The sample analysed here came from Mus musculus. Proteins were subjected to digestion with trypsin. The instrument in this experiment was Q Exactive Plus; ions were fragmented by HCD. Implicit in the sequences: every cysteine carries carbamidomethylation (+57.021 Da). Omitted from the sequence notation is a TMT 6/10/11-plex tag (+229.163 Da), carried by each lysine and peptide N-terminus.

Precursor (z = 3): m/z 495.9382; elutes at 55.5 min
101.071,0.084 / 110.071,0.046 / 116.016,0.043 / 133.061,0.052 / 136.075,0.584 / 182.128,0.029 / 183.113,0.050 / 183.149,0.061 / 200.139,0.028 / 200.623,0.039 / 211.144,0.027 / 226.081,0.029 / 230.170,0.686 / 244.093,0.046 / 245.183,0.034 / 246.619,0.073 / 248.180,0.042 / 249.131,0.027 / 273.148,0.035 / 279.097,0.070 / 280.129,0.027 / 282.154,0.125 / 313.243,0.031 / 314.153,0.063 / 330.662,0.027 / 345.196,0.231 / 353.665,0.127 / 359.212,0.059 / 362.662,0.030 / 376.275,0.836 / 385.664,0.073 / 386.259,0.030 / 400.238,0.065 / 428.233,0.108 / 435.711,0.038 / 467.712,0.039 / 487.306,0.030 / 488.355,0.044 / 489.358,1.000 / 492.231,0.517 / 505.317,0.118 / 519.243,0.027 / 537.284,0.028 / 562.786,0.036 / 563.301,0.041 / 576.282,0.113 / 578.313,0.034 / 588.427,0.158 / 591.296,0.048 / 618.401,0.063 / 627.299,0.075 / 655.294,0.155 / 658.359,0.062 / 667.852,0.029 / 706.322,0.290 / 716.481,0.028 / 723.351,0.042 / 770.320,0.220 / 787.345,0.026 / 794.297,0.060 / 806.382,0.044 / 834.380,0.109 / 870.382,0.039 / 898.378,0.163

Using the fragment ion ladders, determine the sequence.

A precursor at m/z 495.9382 with charge 3+ means a neutral mass of 1484.793 Da.

Stepping through the y ions from the C-terminus, beginning from water plus a proton (19.018):
y1 376.275: +357.257 = K(+229.16)
y2 489.358: +113.083 = L/I
y3 588.427: +99.069 = V
y4 716.481: +128.054 = Q
Remaining mass between the last y ion and MH+: 769.32 = a gap (residues unknown)

Start at 1.007 (a proton) and follow the b series from the N-terminus:
b1 345.196: +344.189 = D with the terminal +229.16
b2 492.231: +147.035 = M(+15.99)
b3 655.294: +163.063 = Y
b4 770.320: +115.026 = D
b5 898.378: +128.058 = Q
Last b -> MH+ - H2O (whole peptide): 569.41 = a gap (residues unknown)

The peptide comes out as DM(+15.99)YDQVLK, calculated mass 1484.795 Da. Telling L from I takes more than these masses.

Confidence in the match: 0.99
What each peak is:
101.071,Imm-Q
136.075,Imm-Y
230.170,intact tag
244.093,internal-DQ
245.183,y2++
279.097,internal-YD
345.196,b1
376.275,y1
428.233,b2-CH4SO
489.358,y2
492.231,b2
588.427,y3
591.296,b3-CH4SO
627.299,a3
655.294,b3
706.322,b4-CH4SO
716.481,y4
770.320,b4
834.380,b5-CH4SO
870.382,a5
898.378,b5